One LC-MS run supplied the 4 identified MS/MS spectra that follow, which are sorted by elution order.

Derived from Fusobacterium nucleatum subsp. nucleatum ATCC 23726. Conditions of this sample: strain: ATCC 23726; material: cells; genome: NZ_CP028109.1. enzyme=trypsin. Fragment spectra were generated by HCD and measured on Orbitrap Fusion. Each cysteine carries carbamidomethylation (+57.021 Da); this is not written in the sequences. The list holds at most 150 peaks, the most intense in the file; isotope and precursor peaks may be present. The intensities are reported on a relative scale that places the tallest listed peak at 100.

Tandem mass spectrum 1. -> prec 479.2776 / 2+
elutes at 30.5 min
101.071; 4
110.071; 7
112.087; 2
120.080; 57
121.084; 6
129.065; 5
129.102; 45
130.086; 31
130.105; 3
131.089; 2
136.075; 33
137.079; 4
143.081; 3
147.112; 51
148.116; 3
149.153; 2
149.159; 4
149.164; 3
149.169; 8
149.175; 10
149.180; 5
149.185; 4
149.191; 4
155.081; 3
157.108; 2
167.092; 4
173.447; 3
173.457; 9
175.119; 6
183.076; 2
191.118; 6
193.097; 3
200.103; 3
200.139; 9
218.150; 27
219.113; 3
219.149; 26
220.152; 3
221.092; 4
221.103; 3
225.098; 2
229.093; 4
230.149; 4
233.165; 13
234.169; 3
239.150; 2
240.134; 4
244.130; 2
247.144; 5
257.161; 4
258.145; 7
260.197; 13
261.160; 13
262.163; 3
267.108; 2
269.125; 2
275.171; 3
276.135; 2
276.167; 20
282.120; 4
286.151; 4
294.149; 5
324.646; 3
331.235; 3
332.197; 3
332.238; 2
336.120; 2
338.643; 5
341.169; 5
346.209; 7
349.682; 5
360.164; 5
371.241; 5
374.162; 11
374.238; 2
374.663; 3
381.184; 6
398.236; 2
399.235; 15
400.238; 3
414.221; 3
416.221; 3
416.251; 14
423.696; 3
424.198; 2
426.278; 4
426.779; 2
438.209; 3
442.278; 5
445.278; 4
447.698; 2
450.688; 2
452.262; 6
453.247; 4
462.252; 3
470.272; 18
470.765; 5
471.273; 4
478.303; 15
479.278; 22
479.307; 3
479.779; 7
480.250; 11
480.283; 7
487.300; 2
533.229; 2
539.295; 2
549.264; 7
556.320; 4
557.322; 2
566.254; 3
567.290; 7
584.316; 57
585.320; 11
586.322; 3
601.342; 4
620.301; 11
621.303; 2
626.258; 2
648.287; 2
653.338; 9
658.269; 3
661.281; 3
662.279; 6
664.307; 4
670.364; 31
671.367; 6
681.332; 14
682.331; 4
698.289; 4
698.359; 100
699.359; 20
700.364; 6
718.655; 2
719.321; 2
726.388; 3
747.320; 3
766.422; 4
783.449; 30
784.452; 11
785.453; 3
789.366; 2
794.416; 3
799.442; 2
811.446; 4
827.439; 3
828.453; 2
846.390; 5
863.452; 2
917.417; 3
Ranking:
1. RELANNIK (near certain)
Chemical formula: C40H72N14O13
Matched intensity: 49%
Protein match: DNA-directed RNA polymerase subunit beta' (rpoC, Q8RHI7)
Measured neutral mass: 956.541 Da
Interpreted peaks: 112.087 -> immonium R-NH3, 129.102 -> y1-H2O, 130.086 -> y1-NH3, 130.105 -> y1-H2O iso1, 131.089 -> y1-NH3 iso1, 147.112 -> y1, 148.116 -> y1 iso1, 260.197 -> y2, 269.125 -> b2-NH3, 286.151 -> b2, 341.169 -> b6-NH3++, 349.682 -> b6++, 371.241 -> a3, 374.238 -> y3, 399.235 -> b3, 400.238 -> b3 iso1, 442.278 -> a4, 452.262 -> b4-H2O, 453.247 -> b4-NH3, 470.272 -> b4, 470.765 -> parent-NH3++, 471.273 -> b4 iso1, 479.278 -> parent++, 479.779 -> parent++ iso1, 480.283 -> parent++ iso2, 556.320 -> a5, 557.322 -> a5 iso1, 567.290 -> b5-NH3, 584.316 -> b5, 585.320 -> b5 iso1, 586.322 -> b5 iso2, 670.364 -> a6, 671.367 -> a6 iso1, 681.332 -> b6-NH3, 682.331 -> b6-NH3 iso1, 698.359 -> b6, 699.359 -> b6 iso1, 700.364 -> b6 iso2, 783.449 -> a7, 784.452 -> a7 iso1, 785.453 -> a7 iso2, 794.416 -> b7-NH3, 811.446 -> b7

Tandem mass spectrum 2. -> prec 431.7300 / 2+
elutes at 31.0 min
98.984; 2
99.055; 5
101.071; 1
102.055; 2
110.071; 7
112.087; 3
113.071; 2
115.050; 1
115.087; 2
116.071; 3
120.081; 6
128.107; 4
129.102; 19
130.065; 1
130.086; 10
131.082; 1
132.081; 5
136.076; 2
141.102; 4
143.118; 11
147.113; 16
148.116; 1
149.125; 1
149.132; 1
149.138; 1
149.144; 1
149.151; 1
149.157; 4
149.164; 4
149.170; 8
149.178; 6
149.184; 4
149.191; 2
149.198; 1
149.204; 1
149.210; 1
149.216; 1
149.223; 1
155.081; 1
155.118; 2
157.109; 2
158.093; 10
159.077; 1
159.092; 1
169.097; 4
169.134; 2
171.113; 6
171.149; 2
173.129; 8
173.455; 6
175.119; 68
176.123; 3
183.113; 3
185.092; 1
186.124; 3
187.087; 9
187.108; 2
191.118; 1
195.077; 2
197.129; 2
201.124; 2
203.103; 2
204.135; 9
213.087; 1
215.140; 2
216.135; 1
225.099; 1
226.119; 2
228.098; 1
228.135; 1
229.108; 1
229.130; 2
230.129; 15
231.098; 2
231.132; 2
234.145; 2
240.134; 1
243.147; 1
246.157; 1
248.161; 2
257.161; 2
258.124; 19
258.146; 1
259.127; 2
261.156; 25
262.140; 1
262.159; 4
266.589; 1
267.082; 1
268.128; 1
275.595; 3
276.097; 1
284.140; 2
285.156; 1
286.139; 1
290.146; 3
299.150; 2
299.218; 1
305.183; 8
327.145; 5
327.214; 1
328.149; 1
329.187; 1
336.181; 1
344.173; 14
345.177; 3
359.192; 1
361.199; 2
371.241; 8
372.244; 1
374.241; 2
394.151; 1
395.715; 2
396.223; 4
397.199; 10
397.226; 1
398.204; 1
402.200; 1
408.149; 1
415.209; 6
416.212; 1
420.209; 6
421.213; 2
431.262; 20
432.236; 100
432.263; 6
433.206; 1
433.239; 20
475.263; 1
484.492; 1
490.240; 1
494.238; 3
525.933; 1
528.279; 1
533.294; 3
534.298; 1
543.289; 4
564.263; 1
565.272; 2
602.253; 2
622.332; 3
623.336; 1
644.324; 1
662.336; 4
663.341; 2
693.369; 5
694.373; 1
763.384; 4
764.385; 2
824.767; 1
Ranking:
1. VTEIDGTK (very likely)
Chemical formula: C36H63N9O15
Matched intensity: 14%
Protein match: Adenylate kinase (adk, Q8RE31)
Measured neutral mass: 861.445 Da
Interpreted peaks: 102.055 -> immonium E, 129.102 -> y1-H2O, 130.086 -> y1-NH3, 147.113 -> y1, 148.116 -> y1 iso1, 173.129 -> a2, 183.113 -> b2-H2O, 201.124 -> b2, 248.161 -> y2, 258.146 -> y5-H2O++, 305.183 -> y3, 402.200 -> y4-H2O, 420.209 -> y4, 421.213 -> y4 iso1, 533.294 -> y5, 534.298 -> y5 iso1, 644.324 -> y6-H2O, 662.336 -> y6, 663.341 -> y6 iso1, 763.384 -> y7, 764.385 -> y7 iso1

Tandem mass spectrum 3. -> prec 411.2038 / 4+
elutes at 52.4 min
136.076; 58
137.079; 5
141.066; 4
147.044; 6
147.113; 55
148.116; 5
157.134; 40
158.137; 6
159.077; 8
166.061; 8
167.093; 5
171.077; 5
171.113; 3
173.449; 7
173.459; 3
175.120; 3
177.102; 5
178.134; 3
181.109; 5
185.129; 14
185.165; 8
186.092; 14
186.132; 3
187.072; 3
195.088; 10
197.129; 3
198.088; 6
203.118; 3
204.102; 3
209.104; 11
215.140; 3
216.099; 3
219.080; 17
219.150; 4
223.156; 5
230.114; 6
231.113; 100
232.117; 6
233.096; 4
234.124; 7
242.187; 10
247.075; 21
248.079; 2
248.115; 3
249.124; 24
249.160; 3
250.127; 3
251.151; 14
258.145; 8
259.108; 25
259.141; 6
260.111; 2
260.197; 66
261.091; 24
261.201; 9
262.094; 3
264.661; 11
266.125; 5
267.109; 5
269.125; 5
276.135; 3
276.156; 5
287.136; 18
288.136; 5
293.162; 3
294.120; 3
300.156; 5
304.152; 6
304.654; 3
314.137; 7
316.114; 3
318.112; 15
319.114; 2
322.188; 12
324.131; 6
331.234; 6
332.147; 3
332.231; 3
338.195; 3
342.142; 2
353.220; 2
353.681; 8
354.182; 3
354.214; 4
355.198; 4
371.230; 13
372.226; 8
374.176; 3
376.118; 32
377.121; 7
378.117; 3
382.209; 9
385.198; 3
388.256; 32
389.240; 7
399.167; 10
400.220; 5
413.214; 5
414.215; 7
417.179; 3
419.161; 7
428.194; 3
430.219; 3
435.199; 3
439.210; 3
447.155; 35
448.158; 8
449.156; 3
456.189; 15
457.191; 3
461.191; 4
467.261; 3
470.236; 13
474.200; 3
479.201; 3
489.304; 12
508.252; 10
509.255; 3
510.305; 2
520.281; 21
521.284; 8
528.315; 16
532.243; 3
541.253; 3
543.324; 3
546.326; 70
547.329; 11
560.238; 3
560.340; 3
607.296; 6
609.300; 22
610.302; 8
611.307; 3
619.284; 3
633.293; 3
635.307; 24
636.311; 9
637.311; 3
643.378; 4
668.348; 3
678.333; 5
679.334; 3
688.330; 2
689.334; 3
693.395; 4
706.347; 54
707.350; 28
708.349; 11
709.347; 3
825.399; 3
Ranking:
1. YLHAGFQFAHGHEK (very likely)
Chemical formula: C77H104N22O19
Matched intensity: 14%
Protein match: Outer membrane protein transport protein, Ompp1/FadL/TodX family (HMPREF0397_0080, D5RA45)
Measured neutral mass: 1640.786 Da
Interpreted peaks: 136.076 -> immonium Y, 137.079 -> immonium Y iso1, 147.113 -> y1, 148.116 -> y1 iso1, 234.124 -> b4-H2O++, 249.160 -> a2, 258.145 -> y2-H2O, 259.141 -> b2-H2O, 276.156 -> y2, 304.152 -> y5++, 304.654 -> y5++ iso1, 413.214 -> y3, 414.215 -> b3, 470.236 -> y4, 607.296 -> y5, 678.333 -> y6, 679.334 -> y6 iso1, 825.399 -> y7
Likely also present: IADMEIK/2 at m/z 410.22, with 185.129 -> b2, 260.197 -> y2, 300.156 -> b3, 389.240 -> y3, 520.281 -> y4, 560.238 -> b5, 635.307 -> y5, 706.347 -> y6

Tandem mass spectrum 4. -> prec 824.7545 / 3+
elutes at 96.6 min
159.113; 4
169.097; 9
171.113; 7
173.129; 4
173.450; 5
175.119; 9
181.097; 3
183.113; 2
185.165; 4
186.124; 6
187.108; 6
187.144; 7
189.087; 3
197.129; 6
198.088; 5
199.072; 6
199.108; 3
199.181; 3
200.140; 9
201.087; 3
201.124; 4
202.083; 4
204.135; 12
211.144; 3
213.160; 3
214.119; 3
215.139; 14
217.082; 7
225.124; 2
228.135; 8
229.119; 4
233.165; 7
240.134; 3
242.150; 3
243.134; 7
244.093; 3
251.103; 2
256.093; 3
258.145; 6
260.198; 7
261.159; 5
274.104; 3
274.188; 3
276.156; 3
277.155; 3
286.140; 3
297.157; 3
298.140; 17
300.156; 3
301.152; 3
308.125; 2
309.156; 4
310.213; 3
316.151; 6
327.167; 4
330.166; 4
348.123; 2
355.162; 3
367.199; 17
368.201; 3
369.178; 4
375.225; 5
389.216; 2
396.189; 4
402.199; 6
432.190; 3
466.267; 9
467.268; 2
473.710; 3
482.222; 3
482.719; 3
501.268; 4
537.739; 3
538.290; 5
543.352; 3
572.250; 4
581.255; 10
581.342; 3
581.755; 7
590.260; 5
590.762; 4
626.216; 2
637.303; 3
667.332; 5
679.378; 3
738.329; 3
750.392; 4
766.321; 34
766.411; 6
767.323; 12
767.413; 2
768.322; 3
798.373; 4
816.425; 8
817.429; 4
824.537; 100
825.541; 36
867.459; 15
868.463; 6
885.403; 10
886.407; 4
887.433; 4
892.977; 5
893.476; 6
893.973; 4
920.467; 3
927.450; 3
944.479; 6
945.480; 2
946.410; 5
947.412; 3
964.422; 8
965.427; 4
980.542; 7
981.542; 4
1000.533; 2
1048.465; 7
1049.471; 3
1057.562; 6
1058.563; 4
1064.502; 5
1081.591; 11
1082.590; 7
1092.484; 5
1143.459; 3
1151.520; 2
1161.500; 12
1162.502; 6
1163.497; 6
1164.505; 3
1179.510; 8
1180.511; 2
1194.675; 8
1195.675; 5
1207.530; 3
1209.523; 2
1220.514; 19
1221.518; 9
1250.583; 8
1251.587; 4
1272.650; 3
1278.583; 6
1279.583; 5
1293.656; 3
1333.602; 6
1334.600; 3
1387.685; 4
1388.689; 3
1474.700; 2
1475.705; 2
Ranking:
1. MYRDAEPTQSVLTITSNVVYGK (near certain)
Chemical formula: C108H174N28O36S
Matched intensity: 37%
Protein match: Formate acetyltransferase (pflB, D5RDZ7)
Measured neutral mass: 2471.242 Da
Interpreted peaks: 186.124 -> y2-H2O, 187.108 -> y2-NH3, 204.135 -> y2, 225.124 -> y4-NH3++, 298.140 -> AEP internal, 301.152 -> SNV internal, 309.156 -> PTQ-H2O internal, 327.167 -> PTQ internal, 367.199 -> y3, 368.201 -> y3 iso1, 402.199 -> TSNV internal, 432.190 -> b7++, 466.267 -> y4, 467.268 -> y4 iso1, 473.710 -> b8-H2O++, 537.739 -> b9-H2O++, 581.255 -> b10-H2O++, 581.755 -> b10-H2O++ iso1, 590.260 -> b10++, 590.762 -> b10++ iso1, 679.378 -> y6, 738.329 -> a6, 766.321 -> b6, 766.411 -> y7, 767.323 -> b6 iso1, 767.413 -> y7 iso1, 768.322 -> b6 iso2, 867.459 -> y8, 868.463 -> y8 iso1, 946.410 -> b8-H2O, 947.412 -> b8-H2O iso1, 964.422 -> b8, 965.427 -> b8 iso1, 980.542 -> y9, 981.542 -> y9 iso1, 1081.591 -> y10, 1082.590 -> y10 iso1, 1092.484 -> b9, 1151.520 -> a10, 1161.500 -> b10-H2O, 1162.502 -> b10-H2O iso1, 1179.510 -> b10, 1180.511 -> b10 iso1, 1194.675 -> y11, 1195.675 -> y11 iso1, 1250.583 -> a11, 1251.587 -> a11 iso1, 1278.583 -> b11, 1279.583 -> b11 iso1, 1474.700 -> b13-H2O, 1475.705 -> b13-H2O iso1
Likely also present: VSELGDYSMEYDLK/2 at m/z 824.88, with 260.198 -> y2, 316.151 -> b3, 375.225 -> y3, 538.290 -> y4, 667.332 -> y5, 798.373 -> y6, 885.403 -> y7, 1048.465 -> y8, 1163.497 -> y9, 1220.514 -> y10, 1333.602 -> y11